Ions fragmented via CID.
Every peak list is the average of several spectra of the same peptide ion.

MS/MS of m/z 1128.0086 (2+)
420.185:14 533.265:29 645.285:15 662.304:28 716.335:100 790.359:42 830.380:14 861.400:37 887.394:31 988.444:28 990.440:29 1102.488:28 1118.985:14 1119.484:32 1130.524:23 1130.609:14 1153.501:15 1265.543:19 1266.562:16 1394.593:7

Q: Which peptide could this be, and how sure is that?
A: AANYLEQAEYNTGNPEDDLK
Match confidence: 99%

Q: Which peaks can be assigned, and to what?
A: 716.335 y6 | 790.359 b7 | 861.400 b8 | 1119.484 p-NH3++ | 887.394 y8 | 533.265 b5 | 990.440 b9 | 988.444 y9 | 1102.488 y10 | 662.304 b6 | 1265.543 y11 | 1266.562 y11 isotope | 645.285 b6-NH3 | 1153.501 b10 | 830.380 y7 | 420.185 b4 | 1118.985 p-H2O++ | 1394.593 y12

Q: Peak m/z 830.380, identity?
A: m/z 830.380 is due to y7, that is, the last 7 residues (NPEDDLK), charge 1+.

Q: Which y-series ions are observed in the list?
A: y6, y7, y8, y9, y10, y11 and y12.

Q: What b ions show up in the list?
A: b4, b5, b6, b7, b8, b9 and b10.

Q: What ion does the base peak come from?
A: m/z 716.335: y6, the last 6 residues (PEDDLK), charge 1+.